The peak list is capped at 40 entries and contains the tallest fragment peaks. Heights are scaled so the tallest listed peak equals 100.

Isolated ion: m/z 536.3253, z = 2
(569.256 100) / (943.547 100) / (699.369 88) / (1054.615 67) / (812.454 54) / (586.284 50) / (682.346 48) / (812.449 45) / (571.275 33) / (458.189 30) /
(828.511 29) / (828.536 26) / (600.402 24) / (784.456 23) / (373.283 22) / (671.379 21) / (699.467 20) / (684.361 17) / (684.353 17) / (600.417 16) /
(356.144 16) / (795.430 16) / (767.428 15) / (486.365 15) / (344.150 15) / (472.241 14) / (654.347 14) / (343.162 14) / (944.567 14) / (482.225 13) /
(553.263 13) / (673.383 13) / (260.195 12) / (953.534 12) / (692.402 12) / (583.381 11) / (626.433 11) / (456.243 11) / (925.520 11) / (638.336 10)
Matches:
#1 KDEVNILLK 99%
Precursor error: +2.3 ppm
Share of listed intensity explained: 64%
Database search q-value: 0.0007
Specificity: one end was not made by the enzyme
Order not shown by the fragments: none
Ion assignments:
ion	m/z
b5-NH3	569.256
y8	943.547
b6	699.369
b5	586.284
b6-NH3	682.346
b7	812.449
internal DEVN	458.189
y7	828.511
y5	600.402
a7	784.456
y3	373.283
y6	699.467
b3-NH3	356.144
b7-NH3	795.430
y4	486.365
b4	472.241
internal EVN	343.162
y2	260.195
y5-NH3	583.381
internal EVNI	456.243
b8	925.520

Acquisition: The sample comes from Chryseobacterium nematophagum. The study asks how Rhs toxin complexes (RtnA, RtnB, RtnC) of Chryseobacterium nematophagum are secreted and whether secretion depends on the type IX secretion system. Culture supernatant proteins (secretomes) from wild type and a T9SS mutant were compared by label-free proteomics, three replicates each. The sample: material: culture supernatant (secreted proteins); genotype: wild type; time: overnight culture; extract: TCA precipitation. Protein digestion was performed with trypsin. These spectra were measured on timsTOF HT.